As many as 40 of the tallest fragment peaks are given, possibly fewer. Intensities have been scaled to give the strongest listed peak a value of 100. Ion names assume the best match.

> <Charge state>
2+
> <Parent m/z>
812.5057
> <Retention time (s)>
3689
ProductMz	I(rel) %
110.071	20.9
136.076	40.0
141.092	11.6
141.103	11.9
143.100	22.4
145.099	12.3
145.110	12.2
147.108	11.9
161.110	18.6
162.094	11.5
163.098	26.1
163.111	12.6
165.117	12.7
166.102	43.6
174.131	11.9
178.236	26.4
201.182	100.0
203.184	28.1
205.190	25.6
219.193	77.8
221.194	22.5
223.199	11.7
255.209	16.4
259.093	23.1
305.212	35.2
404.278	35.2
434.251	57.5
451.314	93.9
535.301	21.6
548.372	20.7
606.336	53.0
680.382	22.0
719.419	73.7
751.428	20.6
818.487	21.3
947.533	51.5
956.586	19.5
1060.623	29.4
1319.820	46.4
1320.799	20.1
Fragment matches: y1 = 451.314; b1 = 434.251; b2 = 535.301; b3 = 606.336; b4 = 719.419; b5 = 818.487; b6 = 947.533; b7 = 1060.623; whole tag = 305.212
Plausible peptides:
- (itraq8)-Q(deam)TALVELLK(itraq8) (0.99)
Modifications: an iTRAQ 8-plex tag on the N-terminus, deamidation on Q1 and an iTRAQ 8-plex tag on K9 | Chemical formula: C60[13C]14H130N16[15N]2O21 | Calculated mass: 1623.0068 Da | Bond coverage: 8 of 8 | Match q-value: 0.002 | Taxon: Bos taurus

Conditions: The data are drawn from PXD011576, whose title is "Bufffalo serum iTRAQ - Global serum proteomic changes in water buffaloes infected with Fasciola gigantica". The sample analysed here came from Bos taurus. The study examines how infection with the liver fluke Fasciola gigantica changes the serum proteome of water buffaloes, in search of diagnostic biomarkers. Infected and mock-infected buffaloes were sampled at 3, 42 and 70 days post-infection, and pooled serum samples were compared by iTRAQ 8-plex labelling. Selected proteins were then validated by PRM. The protein sample was treated with trypsin for digestion. Setup: LTQ Orbitrap, HCD.